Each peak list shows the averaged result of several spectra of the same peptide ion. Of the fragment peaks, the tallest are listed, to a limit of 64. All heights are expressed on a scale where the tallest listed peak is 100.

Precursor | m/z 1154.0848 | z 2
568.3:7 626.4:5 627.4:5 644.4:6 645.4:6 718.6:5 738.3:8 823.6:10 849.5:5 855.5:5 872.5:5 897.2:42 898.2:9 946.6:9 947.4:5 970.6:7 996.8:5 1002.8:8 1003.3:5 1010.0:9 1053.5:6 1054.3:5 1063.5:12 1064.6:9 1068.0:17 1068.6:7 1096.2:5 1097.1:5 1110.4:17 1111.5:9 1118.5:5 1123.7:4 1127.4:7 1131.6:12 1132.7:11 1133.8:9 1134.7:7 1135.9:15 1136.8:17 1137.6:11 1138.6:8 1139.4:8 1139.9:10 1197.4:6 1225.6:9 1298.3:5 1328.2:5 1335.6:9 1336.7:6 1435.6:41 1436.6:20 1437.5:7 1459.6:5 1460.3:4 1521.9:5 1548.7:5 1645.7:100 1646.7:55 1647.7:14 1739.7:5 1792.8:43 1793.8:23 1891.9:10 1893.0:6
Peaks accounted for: 568.3 is y5, 644.4 is b6-18, 738.3 is y7, 823.6 is y15^2, 855.5 is b8-17, 872.5 is b8, 897.2 is y16^2, 946.6 is y17^2, 1053.5 is y19^2, 1097.1 is y20^2, 1110.4 is y10, 1111.5 is y10 iso1, 1225.6 is y11, 1435.6 is y13, 1436.6 is y13 iso1, 1548.7 is y14, 1645.7 is y15, 1646.7 is y15 iso1, 1792.8 is y16, 1793.8 is y16 iso1, 1891.9 is y17, 1893.0 is y17 iso1
Shortlist:
- NSTIVFPLPIDMLQGIMGSHH | 99%
Modified residues: none | Elemental formula: C103H163N27O29S2 | Calculated mass: 2306.1551 Da | Explained intensity: 58% | Bonds covered: 11 of 20

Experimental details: Biological source: Rattus norvegicus. The method of fragmentation was CID. The fragment scans are low resolution (about ±0.5 m/z).